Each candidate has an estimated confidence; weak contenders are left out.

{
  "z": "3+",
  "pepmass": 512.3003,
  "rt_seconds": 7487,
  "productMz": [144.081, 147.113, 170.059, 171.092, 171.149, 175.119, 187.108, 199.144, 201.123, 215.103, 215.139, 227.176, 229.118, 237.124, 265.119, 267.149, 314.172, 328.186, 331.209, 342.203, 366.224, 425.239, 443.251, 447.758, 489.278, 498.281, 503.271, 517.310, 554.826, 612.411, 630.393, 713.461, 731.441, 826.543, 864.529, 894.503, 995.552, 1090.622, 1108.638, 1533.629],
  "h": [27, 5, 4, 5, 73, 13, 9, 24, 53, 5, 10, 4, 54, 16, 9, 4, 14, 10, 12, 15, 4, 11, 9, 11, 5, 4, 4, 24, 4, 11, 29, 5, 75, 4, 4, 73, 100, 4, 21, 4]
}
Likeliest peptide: VVDLLTYTIK(+58.01)GVR
ID confidence: 75%
Lower-ranked matches: none in contention
Precursor neutral mass: 1533.879 Da
Annotation:
* 171.149 = a2
* 175.119 = y1
* 187.108 = internal VD-28
* 199.144 = b2
* 201.123 = internal DL-28
* 215.103 = internal VD
* 215.139 = internal LT
* 227.176 = internal LL
* 229.118 = internal DL
* 237.124 = internal TY-28
* 265.119 = internal TY
* 314.172 = b3
* 328.186 = internal VDL
* 331.209 = y3
* 342.203 = internal DLL
* 366.224 = y6^2
* 443.251 = internal DLLT
* 447.758 = y7^2
* 489.278 = y8-18^2
* 498.281 = y8^2
* 517.310 = y4
* 554.826 = y9^2
* 630.393 = y5
* 731.441 = y6
* 894.503 = y7
* 995.552 = y8
* 1090.622 = y9-18
* 1108.638 = y9

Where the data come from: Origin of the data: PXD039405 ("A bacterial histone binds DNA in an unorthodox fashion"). The sample: organism: Bdellovibrio bacteriovorus; material: cells; extract: whole cell extract; method: Q Exactive, HCD, 120 min gradient. Enzyme used for proteolysis: trypsin. Fragmentation type: HCD.